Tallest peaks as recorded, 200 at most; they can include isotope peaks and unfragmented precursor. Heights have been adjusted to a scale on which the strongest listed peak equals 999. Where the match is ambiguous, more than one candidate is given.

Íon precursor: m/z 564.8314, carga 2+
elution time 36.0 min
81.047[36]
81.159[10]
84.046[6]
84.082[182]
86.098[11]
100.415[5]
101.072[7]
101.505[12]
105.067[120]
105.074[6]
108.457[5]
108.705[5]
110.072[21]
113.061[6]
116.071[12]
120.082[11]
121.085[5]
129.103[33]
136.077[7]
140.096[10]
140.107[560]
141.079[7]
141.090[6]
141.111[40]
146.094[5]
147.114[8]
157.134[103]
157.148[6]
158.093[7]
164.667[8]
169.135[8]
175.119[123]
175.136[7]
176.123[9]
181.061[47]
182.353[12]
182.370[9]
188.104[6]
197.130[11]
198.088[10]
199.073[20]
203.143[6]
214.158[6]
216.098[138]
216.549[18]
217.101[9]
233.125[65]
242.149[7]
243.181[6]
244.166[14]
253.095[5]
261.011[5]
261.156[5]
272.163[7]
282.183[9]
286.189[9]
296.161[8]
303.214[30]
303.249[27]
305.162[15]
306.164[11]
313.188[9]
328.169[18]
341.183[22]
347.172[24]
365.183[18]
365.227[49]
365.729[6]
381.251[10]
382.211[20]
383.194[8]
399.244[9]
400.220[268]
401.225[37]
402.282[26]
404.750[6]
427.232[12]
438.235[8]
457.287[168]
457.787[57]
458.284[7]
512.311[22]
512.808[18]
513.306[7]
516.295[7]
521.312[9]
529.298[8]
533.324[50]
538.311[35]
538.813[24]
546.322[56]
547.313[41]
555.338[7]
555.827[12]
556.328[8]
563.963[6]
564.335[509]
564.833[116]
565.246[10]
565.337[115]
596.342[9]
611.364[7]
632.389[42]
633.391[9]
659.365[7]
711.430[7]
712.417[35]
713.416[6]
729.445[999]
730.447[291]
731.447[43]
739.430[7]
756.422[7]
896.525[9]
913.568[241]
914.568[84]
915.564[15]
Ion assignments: 84.046 imm(Q-NH3), 84.082 imm(K-NH3), 101.072 imm(Q), 158.093 y1-NH3, 169.135 int. PV-CO, 175.119 y1, 176.123 y1 M+1, 188.104 a2, 197.130 int. PV, 198.088 b2-H2O, 199.073 b2-NH3, 216.098 b2, 217.101 b2 M+1, 282.183 int. K(prop)P, 286.189 y2-NH3, 303.214 y2, 313.188 int. QK(prop), 328.169 int. PVM, 365.227 y6++, 365.729 y6++ M+1, 381.251 int. K(prop)PV, 382.211 b3-H2O, 383.194 b3-NH3, 400.220 b3, 401.225 b3 M+1, 402.282 y3, 457.287 y7++, 457.787 y7++ M+1, 458.284 int. VMVK, 516.295 y4-NH3, 521.312 y8++, 533.324 y4, 555.827 p-H2O++, 556.328 p-H2O++ M+1, 564.833 p++, 565.337 p++ M+1, 596.342 b5, 632.389 y5, 633.391 y5 M+1, 712.417 y6-NH3, 713.416 y6-NH3 M+1, 729.445 y6, 730.447 y6 M+1, 731.447 y6 M+2, 913.568 y7, 914.568 y7 M+1, 915.564 y7 M+2
Putative IDs:
1) SQK(prop)PVMVKR (90%)
Calculated monoisotopic mass: 1127.6485 Da | Precursor error: -0.2 ppm | Cleavages seen: 8 of 8 | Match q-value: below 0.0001

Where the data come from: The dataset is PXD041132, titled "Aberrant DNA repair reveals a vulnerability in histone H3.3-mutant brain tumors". The sample was obtained from Homo sapiens. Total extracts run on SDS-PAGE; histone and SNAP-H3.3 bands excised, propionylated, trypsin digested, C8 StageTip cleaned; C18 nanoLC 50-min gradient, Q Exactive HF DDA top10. Recorded for this sample: strain: U2OS; material: cells (histone gel bands from total extract). Digested with trypsin. Peptides were fragmented with HCD and the spectra were recorded on Q Exactive HF.